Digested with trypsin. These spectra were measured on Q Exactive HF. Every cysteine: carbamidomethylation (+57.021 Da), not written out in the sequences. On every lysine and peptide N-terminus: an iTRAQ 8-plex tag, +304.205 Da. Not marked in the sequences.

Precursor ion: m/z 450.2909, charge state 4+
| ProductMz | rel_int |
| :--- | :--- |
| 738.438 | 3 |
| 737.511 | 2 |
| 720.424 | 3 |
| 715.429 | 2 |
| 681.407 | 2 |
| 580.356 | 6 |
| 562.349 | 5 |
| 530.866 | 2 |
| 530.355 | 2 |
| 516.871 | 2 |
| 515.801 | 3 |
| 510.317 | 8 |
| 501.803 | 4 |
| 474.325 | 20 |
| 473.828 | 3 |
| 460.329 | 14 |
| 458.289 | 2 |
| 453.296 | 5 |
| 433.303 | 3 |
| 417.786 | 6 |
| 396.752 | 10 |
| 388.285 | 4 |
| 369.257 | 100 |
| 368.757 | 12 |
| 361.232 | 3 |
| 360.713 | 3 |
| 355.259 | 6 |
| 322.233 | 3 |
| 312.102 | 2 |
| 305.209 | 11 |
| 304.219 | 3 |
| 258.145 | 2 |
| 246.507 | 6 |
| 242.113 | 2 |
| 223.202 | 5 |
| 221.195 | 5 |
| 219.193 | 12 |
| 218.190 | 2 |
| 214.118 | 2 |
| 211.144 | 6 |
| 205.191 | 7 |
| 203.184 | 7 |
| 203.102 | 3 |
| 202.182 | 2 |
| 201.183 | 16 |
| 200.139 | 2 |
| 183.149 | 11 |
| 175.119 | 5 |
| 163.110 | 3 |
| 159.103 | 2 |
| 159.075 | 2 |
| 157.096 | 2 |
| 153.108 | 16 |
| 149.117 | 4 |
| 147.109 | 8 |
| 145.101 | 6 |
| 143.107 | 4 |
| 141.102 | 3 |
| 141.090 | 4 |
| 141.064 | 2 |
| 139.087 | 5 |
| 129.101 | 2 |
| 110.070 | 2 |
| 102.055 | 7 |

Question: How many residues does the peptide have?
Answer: The peptide has 8 residues.

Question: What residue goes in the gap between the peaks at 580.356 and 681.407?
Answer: Delta = 101.051; match: threonine (T) (residue mass 101.048).

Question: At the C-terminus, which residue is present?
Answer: K, lysine.

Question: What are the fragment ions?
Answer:
mz,ion
580.36,y2
681.41,y3
738.44,y4
737.51,b1
369.26,b1(2+)
417.79,b2(2+)
474.33,b3(2+)
530.87,b4(2+)
433.30,y1-H2O
562.35,y2-H2O
720.42,y4-H2O
360.71,y4-H2O(2+)
102.06,E immonium
305.21,cleaved tag

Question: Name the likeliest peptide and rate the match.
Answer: KPLLGTEK [98%]

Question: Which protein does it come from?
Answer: Prosaposin (A0A8C2R3D0), residues 616 to 623; the same sequence is also encoded elsewhere (other genes: 4).

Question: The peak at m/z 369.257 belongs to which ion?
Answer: m/z 369.257 is assigned as b1(2+), that is, the first residue (K), charge 2+.